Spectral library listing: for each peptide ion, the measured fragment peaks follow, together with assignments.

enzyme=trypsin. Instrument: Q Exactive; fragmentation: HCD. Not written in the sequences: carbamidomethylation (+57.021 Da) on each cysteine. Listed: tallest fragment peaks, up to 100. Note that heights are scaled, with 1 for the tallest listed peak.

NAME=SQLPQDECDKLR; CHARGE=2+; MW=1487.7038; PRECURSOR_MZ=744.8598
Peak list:
105.066,0.06
126.724,0.05
175.118,0.06 y1
178.053,0.17
181.061,0.06
186.349,0.06
199.072,0.07 b2-NH3
210.026,0.08
216.098,0.89 b2
226.118,0.06 int. PQ
329.181,0.06 b3
341.149,0.06
397.319,0.05
416.295,0.10 y3
561.162,0.06
580.772,0.66 y9^2
637.316,0.12 y10^2
691.347,0.06 y5
820.395,0.08 y6
935.417,0.18 y7
1063.465,0.07 y8
1160.537,1.00 y9
1273.621,0.09 y10
Probability correct: 0.99

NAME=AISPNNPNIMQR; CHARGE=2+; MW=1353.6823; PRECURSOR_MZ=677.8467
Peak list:
110.072,0.11
120.081,0.06
129.102,0.15
132.102,0.05
136.077,0.05
147.112,0.06
156.631,0.05
157.097,0.08
157.134,0.40 a2
167.081,0.10
175.119,0.14 y1
178.053,0.12
185.129,0.25 b2
201.124,0.06 int. IS
209.887,0.05
209.914,0.05
210.026,0.30
212.103,0.24 int. PN
215.138,0.05
230.700,0.05
243.430,0.05
272.159,0.06 b3
306.234,0.05
326.145,0.16 int. PNN
366.699,0.05
379.703,0.07 y6^2
396.150,0.05
413.178,0.09 int. SPNN
419.694,0.14
434.216,0.18 y3
525.244,0.07
533.760,0.07 y9-NH3^2
542.274,0.26 y9^2
617.282,0.09
661.341,0.08 y5
758.398,1.00 y6
843.505,0.06
857.418,0.08
872.438,0.28 y7
986.479,0.22 y8
987.495,0.08
997.442,0.11
1066.500,0.07 y9-NH3
1083.538,0.43 y9
1170.574,0.33 y10
Probability correct: 0.99

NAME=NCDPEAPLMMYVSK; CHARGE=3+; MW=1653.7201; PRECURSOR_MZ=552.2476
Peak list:
102.056,0.12 Imm-E
104.053,0.36 Imm-M
107.050,0.26
110.072,0.11
112.076,0.09
120.081,0.05
129.103,0.20 y1-H2O
130.087,0.13 y1-NH3
132.077,0.16
135.081,0.22
136.076,0.22 Imm-Y
147.113,0.20 y1
163.112,0.92
166.061,0.11
171.114,0.04
175.119,0.05
178.054,0.31
183.150,0.55
184.072,0.09
185.165,0.08
199.109,0.08
199.181,0.59
201.124,0.08
205.036,0.05
210.026,0.25
211.144,0.32
213.088,0.05
213.160,0.05
216.135,0.09 y2-H2O
218.996,0.07
227.103,0.28
227.175,0.49
232.140,0.05
234.122,0.08
234.145,0.63 y2
235.093,0.09
235.146,0.11
244.132,0.05
245.133,0.08
251.151,0.18
258.054,0.09 b2-NH3
263.088,0.24
264.096,0.04
267.116,0.11
275.081,0.47 b2
276.066,0.11
280.129,0.04 int. PEA-H2O
282.073,0.06
295.112,0.18
298.139,0.39 int. PEA
299.100,0.08
308.604,0.05
326.244,0.07
333.214,0.31 y3
342.131,0.15 int. DPE
342.185,0.15 int. PLM
350.172,0.08 int. YVS
356.055,0.05
372.096,0.05 b3-H2O
376.174,0.08 int. LMM
379.210,0.05
387.459,0.05
390.108,0.57 b3
394.180,0.07 int. MYV
411.181,0.05
413.169,0.12 int. DPEA
416.127,0.06
426.152,0.35 int. MMY
439.222,0.06
473.228,0.07 int. PLMM
481.213,0.05 int. MYVS
484.752,0.29 y8^2
487.163,0.16 b4
496.276,0.37 y4
525.223,0.06 int. MMYV
596.247,0.05
599.175,0.06 b5-NH3
606.335,0.11
608.292,0.07
616.204,0.37 b5
627.319,0.49 y5
636.289,0.11 int. PLMMY
668.324,0.08
670.220,0.09 b6-NH3
687.242,1.00 b6
707.382,0.26
735.355,0.06 int. PLMMYV
758.210,0.07
758.357,0.96 y6
778.420,0.63
821.421,0.05
871.441,0.40 y7
874.474,0.04
877.487,0.97
897.375,0.08 b8
968.496,0.27 y8
990.562,0.10
1039.527,0.07 y9
1241.568,0.09
1242.552,0.05
Probability correct: 0.99

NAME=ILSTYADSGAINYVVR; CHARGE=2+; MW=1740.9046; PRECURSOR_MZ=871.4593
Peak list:
110.071,0.09
120.081,0.09
136.076,0.46 Imm-Y
163.112,0.11
173.370,0.08
175.118,0.22 y1
178.053,1.00
199.181,0.58 a2
210.025,0.24
227.176,0.46 b2
274.189,0.13 y2
284.161,0.12
334.138,0.14
347.206,0.11
397.244,0.11 b4-H2O
650.360,0.15 y5
763.447,0.16 y6
829.379,0.21
834.476,0.13 y7
891.508,0.40 y8
978.531,0.57 y9
1093.563,0.67 y10
1164.600,0.93 y11
1166.588,0.16
1297.593,0.74
1299.584,0.22
1327.653,0.40 y12
1428.690,0.12 y13
1429.703,0.17 y13+i
1515.742,0.39 y14
1516.727,0.34
Probability correct: 0.99

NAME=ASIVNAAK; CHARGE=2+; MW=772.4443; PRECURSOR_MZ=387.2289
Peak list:
108.987,0.02
112.982,0.02
113.071,0.12
120.197,0.02
129.103,0.12 y1-H2O
130.086,0.05 y1-NH3
131.082,0.40 a2
141.066,0.03 b2-H2O
147.113,0.14 y1
158.093,0.05 int. NA-CO
159.077,0.27 b2
173.129,0.33
175.119,0.05
178.052,0.02
183.113,0.02
185.164,0.13 int. IV-CO
186.087,0.12 int. NA
194.049,0.02
200.139,0.04 y2-H2O
201.123,0.11 y2-NH3
210.066,0.02
213.160,0.07 int. IV
214.119,0.11 int. VN
218.150,0.19 y2
226.155,0.02
229.129,0.02
239.174,0.02
244.166,0.02 a3
254.150,0.13 b3-H2O
257.124,0.07 int. NAA
285.121,0.03
285.156,0.21 int. VNA
289.187,0.19 y3
308.193,0.03 y6^2
311.173,0.02
327.203,0.11 int. IVN
328.199,0.04
355.070,0.02
356.193,0.07 int. VNAA
369.179,0.02
370.206,0.02
398.241,0.06 int. IVNA
403.230,0.47 y4
403.292,0.02
414.198,0.02
467.262,0.04 b5-H2O
468.249,0.02 b5-NH3
469.276,0.02
485.273,0.05 b5
502.299,1.00 y5
505.593,0.02
615.383,0.42 y6
684.401,0.04 y7-H2O
702.413,0.27 y7
712.398,0.05
Probability correct: 0.99

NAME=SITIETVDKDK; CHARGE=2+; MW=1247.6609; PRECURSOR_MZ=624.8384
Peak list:
101.071,0.04
102.056,0.06 Imm-E
110.071,0.04
116.251,0.03
120.081,0.05
128.107,0.04
128.255,0.03
129.102,0.21 y1-H2O
136.075,0.07
147.113,0.07 y1
173.129,1.00 a2
178.053,0.09
187.144,0.45 int. IT-CO
201.123,0.35 b2
207.112,0.03
210.025,0.09
215.139,0.14 int. IT
226.120,0.04
229.479,0.03
244.131,0.07 y2-H2O
262.140,0.08 y2
284.161,0.20 b3-H2O
302.171,0.22 b3
329.731,0.04
344.182,0.04 int. TIE
364.163,0.04
369.248,0.03
390.234,0.14 y3
397.245,0.07 b4-H2O
420.180,0.06
474.259,0.03 y8^2
505.262,0.14 y4
524.778,0.10 y9^2
604.328,0.08 y5
670.303,0.04
705.378,0.27 y6
801.392,0.04
816.409,0.19 y7-H2O
834.420,0.50 y7
902.437,0.04
932.084,0.04
947.505,0.23 y8
948.495,0.09
992.951,0.04
1048.552,0.50 y9
Probability correct: 0.99